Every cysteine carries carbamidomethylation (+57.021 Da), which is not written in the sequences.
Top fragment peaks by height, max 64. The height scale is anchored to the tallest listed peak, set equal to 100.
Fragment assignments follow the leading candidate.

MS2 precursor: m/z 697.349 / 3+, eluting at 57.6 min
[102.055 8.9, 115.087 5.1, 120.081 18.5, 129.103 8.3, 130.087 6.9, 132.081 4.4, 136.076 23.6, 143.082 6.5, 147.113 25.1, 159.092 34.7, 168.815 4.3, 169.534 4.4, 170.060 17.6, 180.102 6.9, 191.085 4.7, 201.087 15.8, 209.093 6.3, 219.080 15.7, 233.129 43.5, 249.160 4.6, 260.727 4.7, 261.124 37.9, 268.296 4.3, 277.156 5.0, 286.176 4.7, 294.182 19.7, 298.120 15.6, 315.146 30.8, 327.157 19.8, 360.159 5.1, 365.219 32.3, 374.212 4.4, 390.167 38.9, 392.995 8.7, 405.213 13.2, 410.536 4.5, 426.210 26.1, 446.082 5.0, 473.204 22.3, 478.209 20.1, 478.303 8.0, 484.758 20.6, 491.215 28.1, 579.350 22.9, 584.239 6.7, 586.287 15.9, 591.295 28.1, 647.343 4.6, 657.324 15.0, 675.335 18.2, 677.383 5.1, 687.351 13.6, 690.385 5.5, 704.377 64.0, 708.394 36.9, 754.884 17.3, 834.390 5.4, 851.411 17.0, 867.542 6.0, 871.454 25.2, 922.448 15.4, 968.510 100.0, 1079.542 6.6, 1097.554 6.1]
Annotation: 147.11 y1, 294.18 y2, 365.22 y3, 478.30 y4, 579.35 y5, 708.39 y6, 871.45 y7, 968.51 y8, 484.76 y8(2+), 1097.55 y9, 315.15 b2, 478.21 b3, 591.30 b4, 704.38 b5, 851.41 b6, 922.45 b7, 129.10 y1-H2O, 130.09 y1-NH3, 277.16 y2-NH3, 690.39 y6-H2O, 1079.54 y9-H2O, 298.12 b2-NH3, 687.35 b5-NH3, 834.39 b6-NH3, 115.09 int. AA-CO, 143.08 int. AA, 191.09 int. M[Oxidation]A-CO, 201.09 int. AE, 219.08 int. M[Oxidation]A, 233.13 int. PY-CO, 261.12 int. PY, 286.18 int. TIA, 374.21 int. LLM[Oxidation], 390.17 int. EPY, 405.21 int. QYL, 491.22 int. PYET, 675.34 int. PYETIA, 102.06 Imm-E, 120.08 Imm-F, 136.08 Imm-Y, 159.09 Imm-W
Call: WQYLLM[Oxidation]AAEPYETIAFK
Conf.: 0.99
Could also be: none
Modifications: oxidation on M6 | Calculated mass: 2089.0231 Da | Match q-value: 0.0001 | Protein match: Splicing factor 3A subunit 2 (SF3A2, Q15428) | Location: 166-182 | Taxon: Homo sapiens | Measured neutral mass: 2089.025 Da | Residues whose order the peaks leave open: W1-Q2

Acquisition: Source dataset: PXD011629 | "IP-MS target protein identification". Sample details: material: SDS-PAGE gel band of immunoprecipitate; treatment: immunoprecipitation with monoclonal antibody; extract: antibody pull-down, in-gel digest. Digest: trypsin. Method used for fragmentation: HCD.